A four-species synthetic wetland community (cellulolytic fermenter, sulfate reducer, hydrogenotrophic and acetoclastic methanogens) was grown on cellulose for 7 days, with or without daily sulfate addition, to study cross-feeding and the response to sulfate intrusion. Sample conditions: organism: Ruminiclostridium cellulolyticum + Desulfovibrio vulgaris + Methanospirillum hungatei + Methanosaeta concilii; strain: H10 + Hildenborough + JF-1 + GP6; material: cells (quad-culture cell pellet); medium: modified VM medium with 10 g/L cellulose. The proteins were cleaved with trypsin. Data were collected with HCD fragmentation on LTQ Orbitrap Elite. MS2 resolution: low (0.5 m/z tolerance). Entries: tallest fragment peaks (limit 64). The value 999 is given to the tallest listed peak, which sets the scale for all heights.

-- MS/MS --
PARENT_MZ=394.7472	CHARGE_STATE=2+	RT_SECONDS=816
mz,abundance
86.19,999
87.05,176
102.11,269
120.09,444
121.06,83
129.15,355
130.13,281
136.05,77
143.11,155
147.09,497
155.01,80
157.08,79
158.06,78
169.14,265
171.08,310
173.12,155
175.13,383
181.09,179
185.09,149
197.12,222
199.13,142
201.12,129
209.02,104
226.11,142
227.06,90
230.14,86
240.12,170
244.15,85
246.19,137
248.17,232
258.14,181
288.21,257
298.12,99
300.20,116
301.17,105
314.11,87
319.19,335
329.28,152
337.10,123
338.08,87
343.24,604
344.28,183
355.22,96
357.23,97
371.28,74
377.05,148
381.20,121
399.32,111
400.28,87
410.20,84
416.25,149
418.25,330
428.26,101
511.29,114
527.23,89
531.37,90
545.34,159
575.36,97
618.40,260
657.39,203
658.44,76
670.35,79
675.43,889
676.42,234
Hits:
1. IGSIVATK (0.99)
Formula: C35H65N9O11 | Monoisotopic mass: 787.4804 Da | Cleavages seen: 7 of 7 | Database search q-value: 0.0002 | Species: Ruminiclostridium cellulolyticum | Neutral mass: 787.480 Da
Peak labels: 129.15 y1-18, 143.11 a2, 147.09 y1, 171.08 b2, 230.14 a3 or y2-18, 240.12 b3-18, 248.17 y2, 258.14 b3, 319.19 y3, 371.28 b4, 418.25 y4, 531.37 y5, 618.40 y6, 657.39 y7-18, 675.43 y7, 676.42 y7 M+1